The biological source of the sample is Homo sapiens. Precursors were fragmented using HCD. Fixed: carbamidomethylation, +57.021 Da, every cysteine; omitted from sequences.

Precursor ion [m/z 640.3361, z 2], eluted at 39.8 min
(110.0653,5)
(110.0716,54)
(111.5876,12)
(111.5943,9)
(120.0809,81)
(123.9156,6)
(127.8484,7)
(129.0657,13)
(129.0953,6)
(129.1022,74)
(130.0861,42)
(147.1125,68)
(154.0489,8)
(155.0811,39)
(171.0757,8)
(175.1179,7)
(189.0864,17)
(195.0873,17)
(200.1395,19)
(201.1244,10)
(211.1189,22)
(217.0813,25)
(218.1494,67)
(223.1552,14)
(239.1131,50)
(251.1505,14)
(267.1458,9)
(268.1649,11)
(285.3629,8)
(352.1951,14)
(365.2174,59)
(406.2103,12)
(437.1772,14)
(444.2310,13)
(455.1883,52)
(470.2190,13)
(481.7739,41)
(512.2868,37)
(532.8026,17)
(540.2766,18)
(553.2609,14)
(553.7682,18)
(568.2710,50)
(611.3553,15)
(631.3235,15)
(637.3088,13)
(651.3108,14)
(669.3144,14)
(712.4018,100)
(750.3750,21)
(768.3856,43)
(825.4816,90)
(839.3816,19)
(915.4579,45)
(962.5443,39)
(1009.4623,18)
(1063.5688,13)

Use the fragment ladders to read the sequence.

With a charge of 2+, the precursor at m/z 640.3361 amounts to 1278.658 Da as a neutral molecule.

y series read C-terminus first; origin at water plus a proton (19.018):
y1 147.1125: +128.0947 = K
y2 218.1494: +71.0369 = A
y3 365.2174: +147.0680 = F
y4 512.2868: +147.0694 = F
y5 611.3553: +99.0685 = V
y6 712.4018: +101.0465 = T
y7 825.4816: +113.0798 = L/I
y8 962.5443: +137.0627 = H
From the final y ion to the whole peptide (MH+): 317.12 = a gap that could be M + W

b series (read from the N-terminus; start 1.007, a proton):
b2 217.0813: +216.0740 = a gap that could be D + T, or E + S
b4 455.1883: +238.1070 = a gap that could be H + T
b5 568.2710: +113.0827 = L/I
b6 669.3144: +101.0434 = T
b7 768.3856: +99.0712 = V
b8 915.4579: +147.0723 = F
Remaining mass between the last b ion and MH+ - H2O: 346.20 = unidentified residues

From b 217.0813, y 962.5443 and the neutral mass: 101.05 = T

These singly charged ions give only part of the sequence: {216.0740}THLTVFFAK. Leu and Ile weigh the same, so both are written L.

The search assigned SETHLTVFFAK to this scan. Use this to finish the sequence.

SE weighs 216.075, for the gap of 216.0740.
Its calculated mass is 1278.661 Da, and the precursor gives 1278.658.

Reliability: confident, 99%
Annotation: 147.1125: y(1), 218.1494: y(2), 365.2174: y(3), 512.2868: y(4), 611.3553: y(5), 712.4018: y(6), 825.4816: y(7), 962.5443: y(8), 481.7739: y(8)++, 217.0813: b(2), 455.1883: b(4), 568.2710: b(5), 669.3144: b(6), 768.3856: b(7), 915.4579: b(8), 129.1022: y(1)-H2O, 130.0861: y(1)-NH3, 200.1395: y(2)-H2O, 201.1244: y(2)-NH3, 437.1772: b(4)-H2O, 651.3108: b(6)-H2O, 750.3750: b(7)-H2O, 189.0864: a(2), 540.2766: a(5), 631.3235: parent-H2O++, 211.1189: internal TH-CO, 223.1552: internal HL-CO, 239.1131: internal TH, 251.1505: internal HL, 352.1951: internal THL, 110.0716: imm. H, 120.0809: imm. F